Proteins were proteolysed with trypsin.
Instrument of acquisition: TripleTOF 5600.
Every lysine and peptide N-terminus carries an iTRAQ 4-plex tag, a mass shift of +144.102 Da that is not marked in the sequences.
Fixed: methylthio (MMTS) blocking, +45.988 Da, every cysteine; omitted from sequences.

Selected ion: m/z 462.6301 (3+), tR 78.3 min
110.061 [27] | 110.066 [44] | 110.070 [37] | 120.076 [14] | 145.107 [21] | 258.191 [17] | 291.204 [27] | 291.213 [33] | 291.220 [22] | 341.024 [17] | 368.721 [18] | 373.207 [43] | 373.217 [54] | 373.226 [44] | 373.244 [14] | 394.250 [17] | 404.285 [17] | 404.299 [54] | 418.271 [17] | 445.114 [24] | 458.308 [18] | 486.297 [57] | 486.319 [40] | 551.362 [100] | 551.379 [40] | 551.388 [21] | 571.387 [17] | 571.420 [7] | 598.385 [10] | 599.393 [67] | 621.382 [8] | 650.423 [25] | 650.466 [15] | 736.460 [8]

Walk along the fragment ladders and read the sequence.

From precursor m/z 462.6301 and charge 3+, the neutral mass comes to 1384.868 Da.

Starting from water plus a proton (19.018), the y series reads from the C-terminus:
y1 291.213: +272.195 = K(+144.10)
y2 404.299: +113.086 = L/I
y3 551.362: +147.063 = F
y4 650.423: +99.061 = V
MH+ minus the last y ion: 735.45 = a gap of unknown composition

b ladder from the N-terminus, baseline proton = 1.007:
b1 258.191: +257.184 = L/I with the terminal +144.10
b2 373.217: +115.026 = D
b3 486.297: +113.080 = L/I
b4 599.393: +113.096 = L/I
b5 736.460: +137.067 = H

The peptide in the match is LDLLHVFLK, at 1384.869 Da by calculation. The masses do not tell L from I, so that choice is not read from the ladders.

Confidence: 99%
Explained peaks:
H immonium: 110.070
whole tag: 145.107
b1: 258.191
y1: 291.213
b5 2+: 368.721
b2: 373.217
y5 2+: 394.250
y2: 404.299
a3: 458.308
b3: 486.297
y3: 551.362
a4: 571.387
b4: 599.393
y4: 650.423
b5: 736.460